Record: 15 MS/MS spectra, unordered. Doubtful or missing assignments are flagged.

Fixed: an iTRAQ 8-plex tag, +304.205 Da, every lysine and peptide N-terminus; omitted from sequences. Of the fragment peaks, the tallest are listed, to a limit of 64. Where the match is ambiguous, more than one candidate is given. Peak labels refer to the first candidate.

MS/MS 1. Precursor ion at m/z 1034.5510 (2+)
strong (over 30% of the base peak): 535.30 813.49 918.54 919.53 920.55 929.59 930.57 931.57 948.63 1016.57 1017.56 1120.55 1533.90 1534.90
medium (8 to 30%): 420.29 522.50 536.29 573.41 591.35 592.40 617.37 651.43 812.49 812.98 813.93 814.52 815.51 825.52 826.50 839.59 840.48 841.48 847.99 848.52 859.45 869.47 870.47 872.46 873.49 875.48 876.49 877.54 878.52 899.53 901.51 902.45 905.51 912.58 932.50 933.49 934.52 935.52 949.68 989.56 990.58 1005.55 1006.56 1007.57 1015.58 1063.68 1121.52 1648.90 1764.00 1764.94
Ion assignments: {"y2": 522.50, "y3": 651.43, "y6": 948.63, "y7": 1063.68, "y12": 1533.90, "y13": 1648.90, "b1": 420.29, "b2": 535.30, "b6": 934.52, "b7": 1005.55, "b8": 1120.55, "b2 13C": 536.29, "b6 13C": 935.52, "y6 13C": 949.68, "b8 13C": 1121.52, "y12 13C": 1534.90}
Proposed peptide: DDPSQSAN[+0.9840]LLAEAK [0.70]; DDPSQ[+0.9840]SANLLAEAK [0.25]
The site of the modification is ambiguous.

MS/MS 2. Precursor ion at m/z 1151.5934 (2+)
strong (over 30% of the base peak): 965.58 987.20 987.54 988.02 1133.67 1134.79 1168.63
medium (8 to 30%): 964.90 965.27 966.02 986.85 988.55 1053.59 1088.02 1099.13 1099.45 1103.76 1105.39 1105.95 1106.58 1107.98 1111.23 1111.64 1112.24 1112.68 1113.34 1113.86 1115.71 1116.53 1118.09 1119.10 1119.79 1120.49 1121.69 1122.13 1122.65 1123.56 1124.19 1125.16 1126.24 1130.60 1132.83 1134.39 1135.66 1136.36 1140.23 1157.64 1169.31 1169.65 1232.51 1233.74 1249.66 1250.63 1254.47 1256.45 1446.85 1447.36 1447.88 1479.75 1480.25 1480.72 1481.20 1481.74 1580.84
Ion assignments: nothing assigned
Proposed peptide: unknown

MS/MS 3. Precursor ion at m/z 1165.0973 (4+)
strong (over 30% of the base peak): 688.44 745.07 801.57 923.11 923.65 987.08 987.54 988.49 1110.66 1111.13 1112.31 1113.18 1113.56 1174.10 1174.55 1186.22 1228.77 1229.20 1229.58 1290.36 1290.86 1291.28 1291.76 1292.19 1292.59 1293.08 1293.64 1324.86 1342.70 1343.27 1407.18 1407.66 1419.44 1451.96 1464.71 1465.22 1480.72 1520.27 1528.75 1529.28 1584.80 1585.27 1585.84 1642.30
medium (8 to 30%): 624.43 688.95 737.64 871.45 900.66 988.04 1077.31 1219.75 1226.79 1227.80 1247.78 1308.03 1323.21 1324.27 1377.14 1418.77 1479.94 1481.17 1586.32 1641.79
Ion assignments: {"y9": 1228.77, "y16++": 987.08, "y21++": 1291.76, "y26++": 1584.80, "b1": 737.64, "b2": 900.66, "b5": 1247.78, "b5++": 624.43, "b6++": 688.44, "b7++": 745.07, "b8++": 801.57, "b10++": 923.11, "b22+++": 1077.31, "b18-H2O++": 1377.14, "b15++ or a5": 1219.75}
Proposed peptide: KYPLHQLLQDETSYIFVSVTQEAEREEFFDETR with an M+1 precursor [0.35]; KYPLHQLLQDETSYIFVSVTQ[+0.9840]EAEREEFFDETR [0.30]
A deamidated peptide is hard to tell from a heavier isotope of the unmodified one.

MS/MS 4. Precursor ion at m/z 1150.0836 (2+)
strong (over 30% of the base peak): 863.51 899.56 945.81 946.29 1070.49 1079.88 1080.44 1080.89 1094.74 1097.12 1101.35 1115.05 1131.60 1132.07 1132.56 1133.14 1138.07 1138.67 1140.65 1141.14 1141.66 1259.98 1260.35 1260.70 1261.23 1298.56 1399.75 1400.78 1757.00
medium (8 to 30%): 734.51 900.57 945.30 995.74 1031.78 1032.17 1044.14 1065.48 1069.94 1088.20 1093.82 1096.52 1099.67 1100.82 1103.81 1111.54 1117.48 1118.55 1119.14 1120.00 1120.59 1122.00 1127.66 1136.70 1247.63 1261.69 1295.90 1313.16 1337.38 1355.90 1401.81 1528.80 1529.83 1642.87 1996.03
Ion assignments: {"y9": 1140.65, "y11": 1400.78, "y12": 1529.83, "y13": 1642.87, "y14": 1757.00, "b5": 899.56, "precursor-H2O++": 1141.14, "b5 13C": 900.57, "y11 13C": 1401.81}
Proposed peptide: THNLEPYFESFIN[+0.9840]NLR [0.25]; THNLEPYFESFINN[+0.9840]LR [0.10]
The site of the modification is ambiguous.

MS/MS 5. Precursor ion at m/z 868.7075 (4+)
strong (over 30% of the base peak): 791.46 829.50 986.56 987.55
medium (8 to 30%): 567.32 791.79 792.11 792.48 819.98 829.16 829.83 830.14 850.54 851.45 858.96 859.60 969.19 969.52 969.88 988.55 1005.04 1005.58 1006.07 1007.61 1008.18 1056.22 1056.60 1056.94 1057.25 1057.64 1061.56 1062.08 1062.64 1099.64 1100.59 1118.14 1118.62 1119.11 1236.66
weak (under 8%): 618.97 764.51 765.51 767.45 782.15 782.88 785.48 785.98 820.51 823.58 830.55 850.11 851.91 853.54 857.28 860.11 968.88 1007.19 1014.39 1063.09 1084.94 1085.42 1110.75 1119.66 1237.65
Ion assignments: {"y8": 986.56, "y9": 1099.64, "y10++": 618.97, "y21+++": 969.19, "b2": 567.32, "b9++": 858.96, "b11++": 1005.04, "b12++": 1061.56, "b13++": 1118.14, "b14+++": 791.46, "b15+++": 829.50, "y8-NH3": 969.52, "b4-H2O": 1110.75, "y10 or y20++": 1236.66, "y8 13C": 987.55, "y9 13C": 1100.59}
Proposed peptide: FN[+0.9840]KEQQNAFYEILHLPNLTEEQR with an M+1 precursor [0.75]

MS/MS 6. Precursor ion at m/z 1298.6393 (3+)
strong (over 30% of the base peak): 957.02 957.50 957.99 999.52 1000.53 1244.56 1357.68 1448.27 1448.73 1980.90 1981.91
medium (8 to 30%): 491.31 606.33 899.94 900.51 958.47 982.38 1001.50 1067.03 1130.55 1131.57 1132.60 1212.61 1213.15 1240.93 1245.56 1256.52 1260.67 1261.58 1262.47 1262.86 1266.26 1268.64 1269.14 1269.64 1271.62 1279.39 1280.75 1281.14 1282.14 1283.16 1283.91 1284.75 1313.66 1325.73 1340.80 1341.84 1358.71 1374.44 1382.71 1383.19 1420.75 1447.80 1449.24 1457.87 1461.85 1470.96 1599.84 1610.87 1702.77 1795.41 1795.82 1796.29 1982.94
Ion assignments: {"y8": 999.52, "y9": 1130.55, "y10": 1244.56, "y11": 1357.68, "y13": 1599.84, "y16": 1980.90, "y25++": 1702.77, "b2": 491.31, "b3": 606.33, "b10++": 899.94, "b11++": 957.50, "b15++": 1212.61, "b16++": 1269.14, "b17++": 1325.73, "b18++": 1382.71, "b19++": 1448.27, "b25++": 1796.29, "y8 13C": 1000.53, "y9 13C": 1131.57, "y10 13C": 1245.56, "y11 13C": 1358.71, "y16 13C": 1981.91}
Proposed peptide: ADN[+0.9840]NFNKEQQN[+0.9840]AFYEILNMPNLNEEQR [0.30]; ADN[+0.9840]NFN[+0.9840]KEQQNAFYEILNMPNLNEEQR [0.15]; ADN[+0.9840]NFNKEQ[+0.9840]QNAFYEILNMPNLNEEQR [0.05]; ADN[+0.9840]N[+0.9840]FNKEQQNAFYEILNMPNLNEEQR [0.05]
The site of the modification is ambiguous.

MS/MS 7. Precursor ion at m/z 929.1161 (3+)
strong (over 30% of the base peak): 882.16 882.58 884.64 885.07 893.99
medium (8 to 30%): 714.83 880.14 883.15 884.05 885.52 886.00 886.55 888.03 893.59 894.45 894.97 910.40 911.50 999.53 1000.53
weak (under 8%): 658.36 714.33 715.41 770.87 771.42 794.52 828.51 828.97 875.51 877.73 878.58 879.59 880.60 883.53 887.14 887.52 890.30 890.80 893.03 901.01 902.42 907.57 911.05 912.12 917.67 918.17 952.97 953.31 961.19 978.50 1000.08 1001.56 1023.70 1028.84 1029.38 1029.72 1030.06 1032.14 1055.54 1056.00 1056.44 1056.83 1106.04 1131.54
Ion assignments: {"y7": 902.42, "y8": 999.53, "y14++": 882.16, "b12++": 893.99, "b12-H2O++": 885.07}
Proposed peptide: EQQN[+0.9840]AFYEILNMPNLNEEQR [0.15]; EQQNAFYEILNMPN[+0.9840]LNEEQR [0.10]; EQ[+0.9840]QNAFYEILNMPNLNEEQR [0.10]; EQQ[+0.9840]NAFYEILNMPNLNEEQR [0.10]
The site of the modification is ambiguous.

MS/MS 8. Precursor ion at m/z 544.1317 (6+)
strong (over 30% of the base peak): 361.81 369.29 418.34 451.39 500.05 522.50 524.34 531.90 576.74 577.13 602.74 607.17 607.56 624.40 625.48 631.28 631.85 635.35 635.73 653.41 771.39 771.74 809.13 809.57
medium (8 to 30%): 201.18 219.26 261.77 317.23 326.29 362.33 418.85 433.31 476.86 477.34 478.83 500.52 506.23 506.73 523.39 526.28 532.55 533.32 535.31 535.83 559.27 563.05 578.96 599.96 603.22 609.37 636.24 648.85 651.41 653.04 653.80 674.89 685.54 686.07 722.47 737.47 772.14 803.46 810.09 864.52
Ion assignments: {"y1": 451.39, "y2": 522.50, "y2++": 261.77, "y3": 651.41, "y3++": 326.29, "y4": 722.47, "b2": 477.34, "b3": 624.40, "b4": 737.47, "b10++": 864.52, "y1-H2O or b5++": 433.31, "y2 13C": 523.39, "b3 13C": 625.48}
Proposed peptide: N[+0.9840]GFIQSLKDDPSQSANLLAEAK [0.95]

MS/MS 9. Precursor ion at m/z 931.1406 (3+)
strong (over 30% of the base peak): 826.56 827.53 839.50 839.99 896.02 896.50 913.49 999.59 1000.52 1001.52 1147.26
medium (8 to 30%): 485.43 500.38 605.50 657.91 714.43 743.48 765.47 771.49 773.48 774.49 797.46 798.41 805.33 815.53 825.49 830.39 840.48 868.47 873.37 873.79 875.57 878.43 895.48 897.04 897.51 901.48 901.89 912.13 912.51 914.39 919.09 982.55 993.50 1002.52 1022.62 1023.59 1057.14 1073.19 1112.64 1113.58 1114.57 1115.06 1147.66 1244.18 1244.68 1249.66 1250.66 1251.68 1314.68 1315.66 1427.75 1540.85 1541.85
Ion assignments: {"y8": 1000.52, "y9": 1113.58, "y10": 1250.66, "y18++": 1115.06, "b5": 875.57, "b6": 1022.62, "b8": 1314.68, "b9": 1427.75, "b10": 1540.85, "b11++": 839.50, "b12++": 896.02, "b18++": 1244.68, "y8-H2O": 982.55, "y8 13C": 1001.52, "b6 13C": 1023.59, "y9 13C": 1114.57, "y10 13C": 1251.68, "b8 13C": 1315.66, "b10 13C": 1541.85}
Proposed peptide: EQQNAFYEILHLPN[+0.9840]LNEEQR with an M+1 precursor [0.75]

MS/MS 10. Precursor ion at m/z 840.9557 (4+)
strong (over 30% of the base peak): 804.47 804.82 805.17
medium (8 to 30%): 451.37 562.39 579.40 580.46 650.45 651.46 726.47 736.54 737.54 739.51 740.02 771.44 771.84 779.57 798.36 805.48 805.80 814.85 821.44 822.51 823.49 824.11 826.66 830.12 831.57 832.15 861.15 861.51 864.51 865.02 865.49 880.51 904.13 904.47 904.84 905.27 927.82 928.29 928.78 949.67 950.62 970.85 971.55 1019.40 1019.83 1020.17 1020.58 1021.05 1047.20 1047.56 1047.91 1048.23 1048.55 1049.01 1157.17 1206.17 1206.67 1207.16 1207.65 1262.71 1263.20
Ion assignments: {"y1": 451.37, "y2": 579.40, "y3": 650.45, "y4": 779.57, "y6": 949.67, "b4": 737.54, "b10++": 864.51, "b16++": 1157.17, "b17++": 1206.67, "b18++": 1263.20, "y2-NH3": 562.39, "b7-H2O": 1047.56, "y7 or b7-NH3": 1048.55, "y2 13C": 580.46, "y3 13C": 651.46, "y6 13C": 950.62}
Proposed peptide: N[+0.9840]GFIQSLKDDPSQSAN[+0.9840]VLGEAQK [0.35]; N[+0.9840]GFIQSLKDDPSQ[+0.9840]SANVLGEAQK [0.30]; N[+0.9840]GFIQSLKDDPSQSANVLGEAQK with an M+1 precursor [0.15]

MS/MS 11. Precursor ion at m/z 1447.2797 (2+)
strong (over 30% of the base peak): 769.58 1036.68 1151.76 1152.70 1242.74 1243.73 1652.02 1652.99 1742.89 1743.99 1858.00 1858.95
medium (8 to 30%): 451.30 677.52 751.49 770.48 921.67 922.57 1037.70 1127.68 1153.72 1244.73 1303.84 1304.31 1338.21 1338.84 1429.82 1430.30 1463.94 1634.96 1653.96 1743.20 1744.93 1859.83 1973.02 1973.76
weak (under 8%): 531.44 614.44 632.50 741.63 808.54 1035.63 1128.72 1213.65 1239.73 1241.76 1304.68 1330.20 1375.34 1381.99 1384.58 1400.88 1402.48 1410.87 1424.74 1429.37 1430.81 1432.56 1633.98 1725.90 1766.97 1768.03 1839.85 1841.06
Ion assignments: {"y1": 451.30, "y3": 677.52, "y4": 808.54, "y5": 921.67, "y6": 1036.68, "y7": 1151.76, "y12": 1652.02, "y13": 1766.97, "b2": 531.44, "b3": 632.50, "b4": 769.58, "b7": 1127.68, "b8": 1242.74, "b13": 1742.89, "b14": 1858.00, "b15": 1973.02, "y10-NH3": 1463.94, "y12-H2O": 1633.98, "y12-NH3": 1634.96, "b3-H2O": 614.44, "b4-H2O": 751.49, "b13-NH3": 1725.90, "b14-H2O": 1839.85, "a4": 741.63, "b4 13C": 770.48, "y5 13C": 922.57, "y6 13C": 1037.70, "b7 13C": 1128.72, "y7 13C": 1152.70, "b8 13C": 1243.73, "y12 13C": 1652.99, "b14 13C": 1858.95}
Proposed peptide: IITHPNFN[+0.9840]GNTLDN[+0.9840]DIMLIK [0.98]

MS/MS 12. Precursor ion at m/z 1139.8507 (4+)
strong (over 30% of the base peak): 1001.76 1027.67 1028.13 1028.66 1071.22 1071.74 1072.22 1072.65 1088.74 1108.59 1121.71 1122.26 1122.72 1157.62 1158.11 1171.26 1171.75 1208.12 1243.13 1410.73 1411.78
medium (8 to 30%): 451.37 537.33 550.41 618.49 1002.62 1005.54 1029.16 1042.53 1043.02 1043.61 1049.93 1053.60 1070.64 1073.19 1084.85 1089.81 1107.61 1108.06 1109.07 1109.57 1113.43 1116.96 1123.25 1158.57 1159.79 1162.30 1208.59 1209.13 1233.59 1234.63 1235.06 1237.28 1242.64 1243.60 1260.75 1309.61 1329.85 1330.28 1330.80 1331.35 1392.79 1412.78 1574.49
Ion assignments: {"y1": 451.37, "y2": 550.41, "y6": 1001.76, "y7": 1088.74, "y8": 1159.79, "y16++": 1027.67, "y17++": 1071.22, "y18++": 1121.71, "y19++": 1171.26, "y22++": 1329.85, "b3": 618.49, "b8": 1107.61, "b10": 1309.61, "b11": 1410.73, "b19++": 1108.06, "b20++": 1157.62, "b21++": 1208.12, "y7-H2O": 1070.64, "y19-H2O++": 1162.30, "b11-H2O": 1392.79, "b22-H2O++": 1242.64, "y6 13C": 1002.62, "y7 13C": 1089.81, "b11 13C": 1411.78}
Proposed peptide: SLLSTGDEN[+0.9840]STPGDAFGEMVTSPLTQLTLQASPLQIVK with an M+1 precursor [0.75]; SLLSTGDEN[+0.9840]STPGDAFGEMVTSPLTQ[+0.9840]LTLQASPLQIVK [0.05]; SLLSTGDEN[+0.9840]STPGDAFGEMVTSPLTQLTLQ[+0.9840]ASPLQIVK [0.05]

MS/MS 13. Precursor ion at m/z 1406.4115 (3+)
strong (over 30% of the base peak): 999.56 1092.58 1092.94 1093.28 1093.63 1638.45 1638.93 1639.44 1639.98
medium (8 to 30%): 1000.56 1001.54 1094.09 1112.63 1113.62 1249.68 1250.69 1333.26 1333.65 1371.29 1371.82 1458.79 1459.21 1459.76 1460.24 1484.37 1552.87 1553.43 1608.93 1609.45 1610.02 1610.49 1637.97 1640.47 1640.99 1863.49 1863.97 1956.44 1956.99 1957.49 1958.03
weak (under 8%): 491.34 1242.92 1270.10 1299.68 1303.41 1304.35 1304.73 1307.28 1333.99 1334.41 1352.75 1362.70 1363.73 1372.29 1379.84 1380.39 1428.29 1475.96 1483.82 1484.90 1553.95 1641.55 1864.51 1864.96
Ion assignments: {"y8": 999.56, "y9": 1112.63, "y10": 1249.68, "y11": 1362.70, "y21++": 1459.76, "y25++": 1863.97, "b2": 491.34, "b6": 1299.68, "b14++": 1307.28, "b15++": 1371.82, "b16++": 1428.29, "b17++": 1484.90, "b18++": 1553.43, "b19++": 1610.02, "y12-NH3": 1458.79, "y8 13C": 1000.56, "y10 13C": 1250.69, "y11 13C": 1363.73}
Proposed peptide: ADNKFN[+0.9840]KEQQ[+0.9840]NAFYEILHLPNLNEEQR [0.25]; ADNKFN[+0.9840]KEQ[+0.9840]QNAFYEILHLPNLNEEQR [0.25]; ADNKFN[+0.9840]KEQQN[+0.9840]AFYEILHLPNLNEEQR [0.15]; ADN[+0.9840]KFNKEQQNAFYEILHLPNLNEEQR with an M+1 precursor [0.05]

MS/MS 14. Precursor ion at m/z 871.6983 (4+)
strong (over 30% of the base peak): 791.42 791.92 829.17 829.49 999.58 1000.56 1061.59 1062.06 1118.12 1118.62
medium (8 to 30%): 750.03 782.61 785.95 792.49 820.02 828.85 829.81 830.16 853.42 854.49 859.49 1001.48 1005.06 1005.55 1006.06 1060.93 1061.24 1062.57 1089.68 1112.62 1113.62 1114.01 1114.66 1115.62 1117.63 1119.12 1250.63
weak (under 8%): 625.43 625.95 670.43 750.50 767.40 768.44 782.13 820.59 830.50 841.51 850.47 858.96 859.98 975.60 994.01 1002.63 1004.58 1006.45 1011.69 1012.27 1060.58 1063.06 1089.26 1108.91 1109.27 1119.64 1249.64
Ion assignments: {"y9": 1112.62, "y10": 1249.64, "y18++": 1114.66, "b7++": 750.03, "b11++": 1005.06, "b13++": 1118.12, "b14+++": 791.42, "y20+++ or b15+++": 829.17, "y8 or b3": 999.58, "b12++ or b21+++": 1061.59, "y9 13C": 1113.62}
Proposed peptide: FN[+0.9840]KEQQNAFYEILHLPNLNEEQR [0.30]; FNKEQQN[+0.9840]AFYEILHLPNLNEEQR [0.30]; FNKEQ[+0.9840]QNAFYEILHLPNLNEEQR [0.20]; FNKEQQ[+0.9840]NAFYEILHLPNLNEEQR [0.15]
The site of the modification is ambiguous.

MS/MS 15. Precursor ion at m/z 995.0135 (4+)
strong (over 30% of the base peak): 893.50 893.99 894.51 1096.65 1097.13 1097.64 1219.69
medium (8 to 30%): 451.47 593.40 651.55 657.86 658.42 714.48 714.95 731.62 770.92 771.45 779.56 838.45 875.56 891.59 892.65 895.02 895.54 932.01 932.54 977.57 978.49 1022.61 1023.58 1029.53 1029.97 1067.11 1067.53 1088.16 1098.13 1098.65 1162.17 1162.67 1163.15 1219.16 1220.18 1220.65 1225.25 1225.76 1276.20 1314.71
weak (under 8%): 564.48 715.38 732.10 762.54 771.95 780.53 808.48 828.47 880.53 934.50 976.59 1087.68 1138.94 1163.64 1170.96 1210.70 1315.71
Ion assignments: {"y1": 451.47, "y2": 564.48, "y3": 651.55, "y4": 779.56, "y5": 892.65, "y13++": 934.50, "y16+++": 731.62, "y17++": 1162.17, "y18++": 1219.16, "b5": 875.56, "b6": 1022.61, "b8": 1314.71, "b12++": 893.50, "y4-NH3": 762.54, "y16-H2O++": 1087.68, "y7 or y16++": 1096.65, "y4 13C": 780.53, "b6 13C": 1023.58, "b8 13C": 1315.71}
Proposed peptide: EQQNAFYEILNMPNLNEEQRN[+0.9840]GFIQSLK [0.35]; EQQNAFYEILNMPNLNEEQRNGFIQ[+0.9840]SLK [0.15]; EQQNAFYEILNMPNLN[+0.9840]EEQRNGFIQSLK [0.15]; EQQNAFYEILNMPNLNEEQ[+0.9840]RNGFIQSLK [0.10]
The site of the modification is ambiguous.

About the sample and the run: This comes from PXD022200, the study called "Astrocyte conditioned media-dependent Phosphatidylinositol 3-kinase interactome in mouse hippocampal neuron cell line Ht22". Species sampled: Mus musculus. Conditions of this sample: strain: Ht22; material: cells; extract: PI3K p85 immunoprecipitate; mixed channels: astrocyte conditioned media x3, cell-free media x3, blocking-peptide negative control. Proteins were digested with trypsin. Setup: Orbitrap Fusion, CID. Fragment tolerance: 0.5 m/z.